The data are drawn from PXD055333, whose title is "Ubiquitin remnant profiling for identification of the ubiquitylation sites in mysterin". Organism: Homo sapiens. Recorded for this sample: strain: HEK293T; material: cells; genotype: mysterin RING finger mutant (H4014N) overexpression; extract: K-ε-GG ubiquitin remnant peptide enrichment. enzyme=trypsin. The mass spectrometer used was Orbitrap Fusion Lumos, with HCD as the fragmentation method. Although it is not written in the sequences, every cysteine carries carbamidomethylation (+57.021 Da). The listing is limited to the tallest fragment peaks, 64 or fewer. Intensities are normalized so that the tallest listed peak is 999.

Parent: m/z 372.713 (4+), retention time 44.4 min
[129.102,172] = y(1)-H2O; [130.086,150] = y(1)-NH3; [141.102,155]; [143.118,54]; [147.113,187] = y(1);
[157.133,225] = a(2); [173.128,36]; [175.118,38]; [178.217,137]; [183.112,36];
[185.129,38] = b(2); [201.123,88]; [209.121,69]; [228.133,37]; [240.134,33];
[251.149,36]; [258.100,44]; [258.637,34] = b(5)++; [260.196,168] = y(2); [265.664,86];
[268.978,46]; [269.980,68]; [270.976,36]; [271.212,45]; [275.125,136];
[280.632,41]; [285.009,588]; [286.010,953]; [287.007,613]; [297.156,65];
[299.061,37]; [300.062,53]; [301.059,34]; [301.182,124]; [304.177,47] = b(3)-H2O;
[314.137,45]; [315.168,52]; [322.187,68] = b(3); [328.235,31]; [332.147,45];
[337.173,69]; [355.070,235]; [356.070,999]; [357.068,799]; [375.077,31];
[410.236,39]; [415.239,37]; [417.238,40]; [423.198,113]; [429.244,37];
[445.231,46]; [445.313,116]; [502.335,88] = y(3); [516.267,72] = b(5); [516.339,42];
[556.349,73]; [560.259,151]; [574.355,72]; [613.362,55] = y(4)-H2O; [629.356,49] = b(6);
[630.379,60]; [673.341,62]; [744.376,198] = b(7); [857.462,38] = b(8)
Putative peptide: ALHHGIDLEK(+114.04)IK, probability 0.99
Elemental formula: C66H110N20O19; Calculated mass: 1486.8256 Da; Matched intensity: 19%; Backbone bonds with an ion: 9 of 11; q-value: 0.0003; Protein match: Aspartate--tRNA ligase, cytoplasmic (DARS1, P14868); Protein's organism: Homo sapiens; Precursor neutral mass: 1486.823 Da